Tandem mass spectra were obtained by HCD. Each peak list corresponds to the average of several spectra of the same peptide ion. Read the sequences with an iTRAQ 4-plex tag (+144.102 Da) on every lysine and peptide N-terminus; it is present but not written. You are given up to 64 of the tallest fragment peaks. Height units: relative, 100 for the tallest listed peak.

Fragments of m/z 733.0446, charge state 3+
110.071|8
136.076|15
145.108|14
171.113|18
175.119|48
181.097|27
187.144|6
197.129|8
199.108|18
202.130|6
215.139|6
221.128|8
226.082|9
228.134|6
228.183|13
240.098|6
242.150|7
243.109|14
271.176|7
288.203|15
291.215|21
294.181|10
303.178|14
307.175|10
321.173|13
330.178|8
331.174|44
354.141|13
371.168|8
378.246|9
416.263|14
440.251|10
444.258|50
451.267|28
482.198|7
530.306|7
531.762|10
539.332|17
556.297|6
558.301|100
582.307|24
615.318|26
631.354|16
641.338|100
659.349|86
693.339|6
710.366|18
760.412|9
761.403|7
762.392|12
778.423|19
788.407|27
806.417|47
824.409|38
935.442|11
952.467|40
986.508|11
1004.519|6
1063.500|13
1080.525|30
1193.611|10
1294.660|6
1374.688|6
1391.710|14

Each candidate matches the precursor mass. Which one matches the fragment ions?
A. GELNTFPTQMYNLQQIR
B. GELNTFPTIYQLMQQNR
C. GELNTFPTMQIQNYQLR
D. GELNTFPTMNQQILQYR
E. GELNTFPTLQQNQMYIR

Result: E, GELNTFPTLQQNQMYIR. How many b and y ions does each candidate match? 13 for A, 12 for B, 13 for C, 11 for D and 18 for E.

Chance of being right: 99%
Fragment assignments:
y(1): 175.119
y(2): 288.203
y(3): 451.267
y(4): 582.307
y(5): 710.366
y(6): 824.409
y(7): 952.467
y(8): 1080.525
y(9): 1193.611
y(10): 1294.660
y(11): 1391.710
b(1): 202.130
b(2): 331.174
b(3): 444.258
b(4): 558.301
b(5): 659.349
b(6): 806.417
b(8): 1004.519
y(2)-NH3: 271.176
y(5)-NH3: 693.339
y(7)-NH3: 935.442
y(8)-NH3: 1063.500
y(11)-NH3: 1374.688
b(5)-H2O: 641.338
b(6)-H2O: 788.407
b(8)-H2O: 986.508
a(2): 303.178
a(3): 416.263
a(4): 530.306
a(5): 631.354
a(6): 778.423
int(PT-CO): 171.113
int(PT-H2O): 181.097
int(TL-CO): 187.144
int(TL-H2O): 197.129
int(PT): 199.108
int(TL): 215.139
int(LN): 228.134
int(LQ): 242.150
int(QN): 243.109
int(QQN): 371.168
int(PTLQ): 440.251
imm(Y): 136.076
cleaved tag: 145.108